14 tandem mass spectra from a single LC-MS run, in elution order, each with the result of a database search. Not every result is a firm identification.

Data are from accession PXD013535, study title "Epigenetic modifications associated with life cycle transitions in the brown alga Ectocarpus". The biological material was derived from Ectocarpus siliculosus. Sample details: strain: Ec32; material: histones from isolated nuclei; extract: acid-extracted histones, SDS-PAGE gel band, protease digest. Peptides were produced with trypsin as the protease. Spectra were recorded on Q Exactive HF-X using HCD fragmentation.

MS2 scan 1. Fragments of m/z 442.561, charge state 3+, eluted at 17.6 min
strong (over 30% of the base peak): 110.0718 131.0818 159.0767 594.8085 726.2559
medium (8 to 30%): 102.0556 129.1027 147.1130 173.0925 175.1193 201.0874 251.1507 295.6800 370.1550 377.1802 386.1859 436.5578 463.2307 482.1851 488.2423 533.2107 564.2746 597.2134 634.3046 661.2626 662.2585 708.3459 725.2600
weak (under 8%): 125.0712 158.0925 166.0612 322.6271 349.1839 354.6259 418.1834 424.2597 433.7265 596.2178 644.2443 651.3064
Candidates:
1. HGRPGIGSTNSSR 99%
Modifications: none
Formula: C52H88N22O19
Calculated monoisotopic mass: 1324.6596 Da
Share of listed intensity explained: 32%
Protein's organism: Ectocarpus siliculosus
Fragment matches:
| m/z | ion |
|---|---|
| 110.0718 | imm H |
| 158.0925 | y(1)-NH3 |
| 175.1193 | y(1) |
| 349.1839 | y(3) |
| 436.5578 | p-H2O+++ |
| 463.2307 | y(4) |
| 488.2423 | y(10)++ |
| 564.2746 | y(5) |
| 594.8085 | y(12)++ |
| 651.3064 | y(6) |

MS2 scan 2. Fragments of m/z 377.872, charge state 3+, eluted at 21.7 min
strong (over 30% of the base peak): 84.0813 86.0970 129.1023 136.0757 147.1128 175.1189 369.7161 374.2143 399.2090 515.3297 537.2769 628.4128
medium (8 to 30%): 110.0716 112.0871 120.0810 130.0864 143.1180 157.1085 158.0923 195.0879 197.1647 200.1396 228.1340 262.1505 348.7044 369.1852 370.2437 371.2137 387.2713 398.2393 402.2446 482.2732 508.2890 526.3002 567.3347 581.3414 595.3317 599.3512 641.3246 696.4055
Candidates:
1. RGNAPVYGAAR 90%
Modifications: none
Formula: C48H78N18O14
Calculated monoisotopic mass: 1130.5945 Da
Share of listed intensity explained: 34%
Protein's organism: Ectocarpus siliculosus
Fragment matches:
| m/z | ion |
|---|---|
| 112.0871 | imm R-NH3 |
| 136.0757 | imm Y |
| 157.1085 | y(1)-H2O |
| 158.0923 | y(1)-NH3 |
| 175.1189 | y(1) |
| 371.2137 | a(4) |
| 374.2143 | y(4) |
| 399.2090 | b(4) |
| 537.2769 | y(5) |
| 567.3347 | a(6) |
| 595.3317 | b(6) |

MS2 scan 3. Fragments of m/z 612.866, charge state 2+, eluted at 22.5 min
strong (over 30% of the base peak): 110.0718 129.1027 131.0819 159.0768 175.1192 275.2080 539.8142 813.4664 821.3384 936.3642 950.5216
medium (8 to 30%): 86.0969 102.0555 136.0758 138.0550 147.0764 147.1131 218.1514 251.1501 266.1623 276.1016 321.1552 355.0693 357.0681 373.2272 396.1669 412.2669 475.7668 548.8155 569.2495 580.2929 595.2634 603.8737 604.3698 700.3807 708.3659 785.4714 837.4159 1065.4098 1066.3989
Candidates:
1. RVLMEAIHKK 90%
Modifications: none
Formula: C54H97N17O13S
Calculated monoisotopic mass: 1223.7172 Da
Share of listed intensity explained: 45%
Protein's organism: Ectocarpus siliculosus
Fragment matches:
| m/z | ion |
|---|---|
| 86.0969 | imm L/I |
| 102.0555 | imm E |
| 110.0718 | imm H |
| 129.1027 | y(1)-H2O |
| 147.1131 | y(1) |
| 275.2080 | y(2) |
| 412.2669 | y(3) |
| 475.7668 | b(8)++ |
| 539.8142 | b(9)++ |
| 700.3807 | b(6) |
| 785.4714 | a(7) |
| 813.4664 | b(7) |
| 950.5216 | b(8) |

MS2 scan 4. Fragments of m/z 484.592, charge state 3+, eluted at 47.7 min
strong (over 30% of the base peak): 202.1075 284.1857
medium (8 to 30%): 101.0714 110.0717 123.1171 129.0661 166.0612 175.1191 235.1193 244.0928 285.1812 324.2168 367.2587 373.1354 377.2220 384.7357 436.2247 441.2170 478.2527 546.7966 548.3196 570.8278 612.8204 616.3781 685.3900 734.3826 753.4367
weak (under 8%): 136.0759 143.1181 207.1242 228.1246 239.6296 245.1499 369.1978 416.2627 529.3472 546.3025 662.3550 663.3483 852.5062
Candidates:
1. GAVDQEVHSLAAVR 99%
Modifications: none
Formula: C61H102N20O21
Calculated monoisotopic mass: 1450.7528 Da
Share of listed intensity explained: 27%
Protein's organism: Ectocarpus siliculosus
Fragment matches:
| m/z | ion |
|---|---|
| 101.0714 | a(2) |
| 110.0717 | imm H |
| 129.0661 | b(2) |
| 175.1191 | y(1) |
| 373.1354 | internal-DQE |
| 377.2220 | y(7)++ |
| 416.2627 | y(4) |
| 529.3472 | y(5) |
| 546.3025 | y(10)-H2O++ |
| 546.7966 | y(10)-NH3++ |
| 612.8204 | y(11)++ |
| 616.3781 | y(6) |
| 662.3550 | y(12)++ |
| 753.4367 | y(7) |
| 852.5062 | y(8) |

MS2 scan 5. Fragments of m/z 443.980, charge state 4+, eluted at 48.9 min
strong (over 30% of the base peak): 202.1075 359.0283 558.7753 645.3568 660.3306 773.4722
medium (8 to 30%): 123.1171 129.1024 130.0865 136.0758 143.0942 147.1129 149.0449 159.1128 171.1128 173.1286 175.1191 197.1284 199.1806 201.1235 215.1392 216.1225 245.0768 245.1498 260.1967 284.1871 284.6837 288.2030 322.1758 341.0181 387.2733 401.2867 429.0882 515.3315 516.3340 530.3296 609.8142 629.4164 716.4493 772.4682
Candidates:
1. SLRFEDRPDYAYLK 90%
Modifications: none
Formula: C81H121N21O24
Calculated monoisotopic mass: 1771.8893 Da
Share of listed intensity explained: 22%
Protein's organism: Ectocarpus siliculosus
Fragment matches:
| m/z | ion |
|---|---|
| 129.1024 | y(1)-H2O |
| 130.0865 | y(1)-NH3 |
| 136.0758 | imm Y |
| 147.1129 | y(1) |
| 173.1286 | a(2) |
| 201.1235 | b(2) |
| 260.1967 | y(2) |
| 558.7753 | b(9)++ |

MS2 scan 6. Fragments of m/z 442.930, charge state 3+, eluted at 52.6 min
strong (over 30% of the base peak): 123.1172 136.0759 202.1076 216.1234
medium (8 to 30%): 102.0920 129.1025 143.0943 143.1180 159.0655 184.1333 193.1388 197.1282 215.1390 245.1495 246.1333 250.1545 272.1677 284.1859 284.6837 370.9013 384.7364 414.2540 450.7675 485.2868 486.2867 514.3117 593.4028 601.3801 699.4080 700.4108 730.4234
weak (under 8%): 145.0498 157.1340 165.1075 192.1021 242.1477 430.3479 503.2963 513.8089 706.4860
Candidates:
1. ELIAGLEGQLRK 90%
Modifications: none
Formula: C58H103N17O18
Calculated monoisotopic mass: 1325.7667 Da
Share of listed intensity explained: 14%
Protein's organism: Ectocarpus siliculosus
Fragment matches:
| m/z | ion |
|---|---|
| 129.1025 | y(1)-H2O |
| 215.1390 | a(2) |
| 450.7675 | y(8)++ |
| 486.2867 | y(9)++ |
| 601.3801 | y(5) |
| 730.4234 | y(6) |

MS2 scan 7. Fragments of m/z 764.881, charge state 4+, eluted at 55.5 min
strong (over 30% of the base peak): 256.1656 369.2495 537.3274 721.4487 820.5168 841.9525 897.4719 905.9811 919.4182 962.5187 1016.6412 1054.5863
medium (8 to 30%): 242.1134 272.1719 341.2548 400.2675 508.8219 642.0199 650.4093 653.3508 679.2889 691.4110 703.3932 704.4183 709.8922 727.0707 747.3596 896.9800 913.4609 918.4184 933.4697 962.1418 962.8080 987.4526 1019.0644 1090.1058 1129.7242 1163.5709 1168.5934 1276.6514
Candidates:
1. ATSPEVHYTVFDYQLTAADKDHGHLLK 60%
Fragment matches:
| m/z | ion |
|---|---|
| 242.1134 | b(3)-H2O |
| 653.3508 | y(12)++ |
| 704.4183 | y(6) |
| 709.8922 | y(13)++ |
| 918.4184 | b(16)-NH3++ |
| 962.1418 | y(25)+++ |

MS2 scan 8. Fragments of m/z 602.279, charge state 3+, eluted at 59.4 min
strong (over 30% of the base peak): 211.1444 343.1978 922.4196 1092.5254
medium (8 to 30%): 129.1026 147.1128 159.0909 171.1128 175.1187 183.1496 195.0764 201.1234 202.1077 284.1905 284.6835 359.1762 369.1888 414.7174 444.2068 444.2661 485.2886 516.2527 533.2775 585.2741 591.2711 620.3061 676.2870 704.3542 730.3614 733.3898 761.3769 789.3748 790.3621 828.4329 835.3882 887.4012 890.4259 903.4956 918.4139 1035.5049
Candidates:
1. QM[Oxidation]M[Oxidation]DAIQEADKFFAK 60%
Fragment matches:
| m/z | ion |
|---|---|
| 129.1026 | y(1)-H2O |
| 147.1128 | y(1) |
| 201.1234 | y(2)-NH3 |
| 533.2775 | y(9)-H2O++ |
Apparently also in the isolation window: LGMGLLSPAM[Oxidation]AK, 2+, precursor 602.83. Ions: b(2) 171.1128, b(4) 359.1762, y(6) 620.3061, y(7) 733.3898, y(9) 903.4956

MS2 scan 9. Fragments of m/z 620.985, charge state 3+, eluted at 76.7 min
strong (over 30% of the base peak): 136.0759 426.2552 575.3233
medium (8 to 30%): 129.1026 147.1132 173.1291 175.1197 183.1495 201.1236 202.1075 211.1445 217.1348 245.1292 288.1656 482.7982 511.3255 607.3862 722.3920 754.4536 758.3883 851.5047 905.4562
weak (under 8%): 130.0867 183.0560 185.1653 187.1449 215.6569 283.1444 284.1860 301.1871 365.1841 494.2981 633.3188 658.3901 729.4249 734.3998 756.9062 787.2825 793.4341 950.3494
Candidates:
1. IVGQM[Oxidation]VGGFYAFPIM[Oxidation]AK 90%
Modifications: oxidation on M5 and oxidation on M15
Formula: C87H133N19O22S2
Calculated monoisotopic mass: 1859.9314 Da
Share of listed intensity explained: 43%
Protein's organism: Ectocarpus siliculosus
Fragment matches:
| m/z | ion |
|---|---|
| 129.1026 | y(1)-H2O |
| 130.0867 | y(1)-NH3 |
| 136.0759 | imm Y |
| 147.1132 | y(1) |
| 185.1653 | a(2) |
| 201.1236 | y(2)-NH3 |
| 288.1656 | y(5)++ |
| 301.1871 | y(3)-CH4SO |
| 365.1841 | y(3) |
| 511.3255 | y(5)-CH4SO |
| 575.3233 | y(5) |
| 658.3901 | y(6)-CH4SO |
| 722.3920 | y(6) |
| 758.3883 | b(8) |
| 793.4341 | y(7) |
| 905.4562 | b(9) |

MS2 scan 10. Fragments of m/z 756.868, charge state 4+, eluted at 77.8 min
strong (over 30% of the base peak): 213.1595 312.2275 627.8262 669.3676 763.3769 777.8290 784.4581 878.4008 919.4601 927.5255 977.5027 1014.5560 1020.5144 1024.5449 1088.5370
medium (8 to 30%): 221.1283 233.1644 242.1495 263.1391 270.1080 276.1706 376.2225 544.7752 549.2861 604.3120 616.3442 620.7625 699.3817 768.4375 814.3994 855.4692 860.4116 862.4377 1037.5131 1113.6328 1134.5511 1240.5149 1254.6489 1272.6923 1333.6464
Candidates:
1. VLVAPGDSGSDERGPGGAWQPLDDVIM[Oxidation]GGR 60%
Fragment matches:
| m/z | ion |
|---|---|
| 213.1595 | b(2) |
| 270.1080 | internal-PGD |
| 312.2275 | b(3) |
| 544.7752 | y(10)++ |
| 549.2861 | y(5) |
| 699.3817 | y(7)-CH4SO |
| 763.3769 | y(7) |
| 814.3994 | y(8)-CH4SO |
| 878.4008 | y(8) |
| 1024.5449 | y(10)-CH4SO |
| 1088.5370 | y(10) |
Apparently also in the isolation window: VDYTLMTIGAANTGVM[Oxidation]EQALR, 3+, precursor 757.38. Ions: y(5) 616.3442, y(8) 919.4601, y(9) 1020.5144, y(10) 1134.5511, y(13) 1333.6464

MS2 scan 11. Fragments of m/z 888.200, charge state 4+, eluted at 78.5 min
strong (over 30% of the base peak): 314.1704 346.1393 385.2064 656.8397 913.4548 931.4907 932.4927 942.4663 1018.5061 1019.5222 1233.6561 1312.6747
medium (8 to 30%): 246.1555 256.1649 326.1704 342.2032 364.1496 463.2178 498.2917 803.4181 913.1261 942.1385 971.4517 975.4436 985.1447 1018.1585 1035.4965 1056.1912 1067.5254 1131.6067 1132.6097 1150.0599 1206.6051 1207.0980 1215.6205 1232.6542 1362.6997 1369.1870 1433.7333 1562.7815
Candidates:
1. ALAELVESPEVITQKPSFIVFM[Oxidation]EGGDKDEQAR 90%
Modifications: oxidation on M22
Formula: C156H249N39O53S
Calculated monoisotopic mass: 3548.7709 Da
Share of listed intensity explained: 40%
Protein's organism: Ectocarpus siliculosus
Fragment matches:
| m/z | ion |
|---|---|
| 246.1555 | y(2) |
| 256.1649 | b(3) |
| 314.1704 | internal-LAE |
| 326.1704 | internal-PEV |
| 342.2032 | internal-ELV |
| 385.2064 | b(4) |
| 498.2917 | b(5) |
| 913.1261 | y(24)+++ |
| 913.4548 | y(24)+++ isotope |
| 942.1385 | y(25)+++ |
| 942.4663 | y(25)+++ isotope |
| 971.4517 | y(17)++ |
| 975.4436 | y(9) |
| 985.1447 | y(26)+++ |
| 1018.1585 | y(27)+++ |
| 1035.4965 | y(18)++ |
| 1150.0599 | y(20)++ |
| 1206.6051 | y(21)++ |
| 1207.0980 | y(21)++ isotope |
| 1233.6561 | b(12)-H2O |
| 1369.1870 | y(24)++ |

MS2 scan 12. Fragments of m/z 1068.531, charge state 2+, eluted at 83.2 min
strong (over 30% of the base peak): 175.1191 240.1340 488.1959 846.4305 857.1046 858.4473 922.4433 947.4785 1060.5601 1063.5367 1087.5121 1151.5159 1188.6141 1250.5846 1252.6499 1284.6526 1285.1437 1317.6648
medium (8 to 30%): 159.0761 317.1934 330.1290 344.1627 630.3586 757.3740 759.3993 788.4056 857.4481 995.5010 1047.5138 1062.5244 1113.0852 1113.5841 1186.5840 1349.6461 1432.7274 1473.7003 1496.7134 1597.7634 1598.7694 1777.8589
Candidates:
1. GIDGPVTFVVGGDPQVEFM[Oxidation]R 90%
Modifications: oxidation on M19
Formula: C95H146N24O30S
Calculated monoisotopic mass: 2135.0357 Da
Share of listed intensity explained: 31%
Protein's organism: Ectocarpus siliculosus
Fragment matches:
| m/z | ion |
|---|---|
| 175.1191 | y(1) |
| 858.4473 | y(7)-CH4SO |
| 922.4433 | y(7) |
| 1087.5121 | y(10)-CH4SO |
| 1151.5159 | y(10) |
| 1186.5840 | y(11)-CH4SO |
| 1250.5846 | y(11) |
| 1349.6461 | y(12) |
| 1432.7274 | y(13)-CH4SO |
| 1496.7134 | y(13) |
| 1597.7634 | y(14) |
| 1598.7694 | y(14) isotope |
Apparently also in the isolation window: ASVDDFPM[Oxidation]VVHLVSDEKEQLTSEALEAAR, 3+, precursor 1068.19. Ions: b(2) 159.0761, y(3) 317.1934, b(5) 488.1959, y(6) 630.3586, y(7) 759.3993, y(8) 846.4305, y(9) 947.4785, y(10) 1060.5601, y(11) 1188.6141, y(12) 1317.6648

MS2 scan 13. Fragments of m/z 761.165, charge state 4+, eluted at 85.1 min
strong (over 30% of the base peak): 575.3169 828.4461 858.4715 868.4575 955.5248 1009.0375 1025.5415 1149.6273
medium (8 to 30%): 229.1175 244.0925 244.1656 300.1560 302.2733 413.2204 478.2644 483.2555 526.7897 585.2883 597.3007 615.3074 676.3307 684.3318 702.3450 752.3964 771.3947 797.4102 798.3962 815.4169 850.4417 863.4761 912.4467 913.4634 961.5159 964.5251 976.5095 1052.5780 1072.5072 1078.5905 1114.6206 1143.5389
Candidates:
1. SLASAGGASLPLPPFAIVQDPPPPVTEERK 90%
Modifications: none
Formula: C138H221N35O42
Calculated monoisotopic mass: 3040.6233 Da
Share of listed intensity explained: 52%
Protein's organism: Ectocarpus siliculosus
Fragment matches:
| m/z | ion |
|---|---|
| 244.0925 | internal-QD |
| 244.1656 | a(3) |
| 413.2204 | internal-PPFA |
| 478.2644 | y(8)++ |
| 526.7897 | y(9)++ |
| 575.3169 | y(10)++ |
| 597.3007 | b(8)-H2O |
| 615.3074 | b(8) |
| 684.3318 | b(9)-H2O |
| 702.3450 | b(9) |
| 797.4102 | b(10)-H2O |
| 815.4169 | b(10) |
| 858.4715 | y(7) |
| 955.5248 | y(8) |
| 1009.0375 | y(18)++ |
| 1052.5780 | y(9) |
| 1149.6273 | y(10) |

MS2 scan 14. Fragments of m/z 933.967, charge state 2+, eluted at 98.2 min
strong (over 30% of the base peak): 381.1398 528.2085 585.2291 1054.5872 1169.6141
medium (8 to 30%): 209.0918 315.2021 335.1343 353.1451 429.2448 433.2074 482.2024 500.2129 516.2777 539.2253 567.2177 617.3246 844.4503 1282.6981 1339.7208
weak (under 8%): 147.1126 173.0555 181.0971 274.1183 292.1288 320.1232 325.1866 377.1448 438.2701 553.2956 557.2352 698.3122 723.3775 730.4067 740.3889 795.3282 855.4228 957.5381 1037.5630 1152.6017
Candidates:
1. [Gln->pyro-Glu]-QPGDFGLDPLNLTSNPAK 99%
Modifications: cyclisation to pyroglutamate on the N-terminus
Formula: C83H127N21O28
Calculated monoisotopic mass: 1865.9159 Da
Share of listed intensity explained: 88%
Protein's organism: Ectocarpus siliculosus
Fragment matches:
| m/z | ion |
|---|---|
| 147.1126 | y(1) |
| 173.0555 | internal-GD |
| 181.0971 | a(2) |
| 209.0918 | b(2) |
| 315.2021 | y(3) |
| 320.1232 | internal-GDF |
| 325.1866 | internal-PLN |
| 353.1451 | a(4) |
| 377.1448 | internal-GDFG |
| 381.1398 | b(4) |
| 429.2448 | y(4) |
| 433.2074 | internal-DFGL |
| 438.2701 | internal-PLNL |
| 500.2129 | a(5) |
| 516.2777 | y(5) |
| 528.2085 | b(5) |
| 557.2352 | a(6) |
| 567.2177 | b(6)-H2O |
| 585.2291 | b(6) |
| 617.3246 | y(6) |
| 698.3122 | b(7) |
| 730.4067 | y(7) |
| 795.3282 | b(8)-H2O |
| 844.4503 | y(8) |
| 957.5381 | y(9) |
| 1037.5630 | y(10)-NH3 |
| 1054.5872 | y(10) |
| 1169.6141 | y(11) |
| 1282.6981 | y(12) |
| 1339.7208 | y(13) |